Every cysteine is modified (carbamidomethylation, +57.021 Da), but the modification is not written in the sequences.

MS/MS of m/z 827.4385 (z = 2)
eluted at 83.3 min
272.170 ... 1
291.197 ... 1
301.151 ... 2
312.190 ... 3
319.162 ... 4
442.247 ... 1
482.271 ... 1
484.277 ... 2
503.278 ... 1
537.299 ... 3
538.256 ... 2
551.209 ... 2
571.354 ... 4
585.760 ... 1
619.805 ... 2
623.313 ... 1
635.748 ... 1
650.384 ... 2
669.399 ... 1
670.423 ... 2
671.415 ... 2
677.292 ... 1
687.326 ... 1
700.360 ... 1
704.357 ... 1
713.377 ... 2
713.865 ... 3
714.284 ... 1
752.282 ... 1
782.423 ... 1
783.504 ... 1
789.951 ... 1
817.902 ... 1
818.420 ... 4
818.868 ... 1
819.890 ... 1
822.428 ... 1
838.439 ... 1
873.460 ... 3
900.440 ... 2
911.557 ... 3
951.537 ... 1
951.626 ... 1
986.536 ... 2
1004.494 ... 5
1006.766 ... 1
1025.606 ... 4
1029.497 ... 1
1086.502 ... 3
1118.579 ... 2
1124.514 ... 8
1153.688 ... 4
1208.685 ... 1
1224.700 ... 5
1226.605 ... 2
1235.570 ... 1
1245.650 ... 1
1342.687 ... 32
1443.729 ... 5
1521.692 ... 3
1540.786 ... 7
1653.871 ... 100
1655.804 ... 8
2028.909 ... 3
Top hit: LPTPQLMGLWGEGVR [firm]
Mods: none
Molecular formula: C75H120N20O20S
Calculated monoisotopic mass: 1652.8708 Da
Precursor error: -5.1 ppm
Matched intensity: 64%
Bond coverage: 9 of 14
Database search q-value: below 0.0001
From protein: Complement component C8 beta chain (LOC116045616, A0A8D0AA01)
Location: 443-457
Observed mass: 1652.862 Da
Identified fragments: 312.190: b3; 442.247: y4-H2O; 537.299: b5; 623.313: y11++; 650.384: b6; 713.377: y13-H2O++; 713.865: y13-NH3++; 818.420: parent-H2O++; 838.439: b8; 873.460: y8; 951.537: b9; 1004.494: y9; 1245.650: y11; 1342.687: y12; 1443.729: y13; 1540.786: y14; 1653.871: parent

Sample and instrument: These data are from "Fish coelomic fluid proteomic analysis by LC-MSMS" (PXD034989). Digested with trypsin. Spectra from timsTOF Pro.